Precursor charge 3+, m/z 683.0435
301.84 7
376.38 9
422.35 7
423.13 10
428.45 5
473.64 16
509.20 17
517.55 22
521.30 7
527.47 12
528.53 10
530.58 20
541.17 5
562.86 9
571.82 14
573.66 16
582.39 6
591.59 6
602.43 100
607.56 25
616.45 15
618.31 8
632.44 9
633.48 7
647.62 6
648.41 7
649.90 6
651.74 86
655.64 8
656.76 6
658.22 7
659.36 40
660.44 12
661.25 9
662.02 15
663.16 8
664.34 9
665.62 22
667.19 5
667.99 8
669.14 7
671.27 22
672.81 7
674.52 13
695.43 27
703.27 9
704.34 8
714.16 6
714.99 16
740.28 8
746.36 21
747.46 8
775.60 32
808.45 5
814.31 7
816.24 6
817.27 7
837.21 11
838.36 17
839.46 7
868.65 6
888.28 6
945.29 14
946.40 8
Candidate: [TMT6plex]-LDNM[Oxidation]LLAEGVSGPEK[TMT6plex]
Confidence: probable, 90%
Calculated mass: 2046.1073 Da; Bonds covered: 6 of 14; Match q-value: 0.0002; From protein: Pre-B-cell leukemia transcription factor 3 (PBX3, P40426); Species: Homo sapiens
Peak identities:
y1	376.38
b8++	573.66
y3	602.43
b10++	651.74
y4	659.36
y4 isotope	660.44
y5	746.36
y5 isotope	747.46
b5-H2O	814.31
b6	945.29
b6 isotope	946.40

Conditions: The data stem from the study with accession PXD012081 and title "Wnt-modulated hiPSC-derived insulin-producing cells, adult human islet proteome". Species sampled: Homo sapiens. Experimental condition: run type: fraction series; material: hiPSC-derived pancreatic endocrine cells and adult pancreatic islets (mixed in TMT pool); extract: basic pH reversed-phase peptide fraction. The digestion used trypsin. MS2 spectra: CID, acquired on Orbitrap Fusion. Fragment m/z values are accurate only to about 0.5.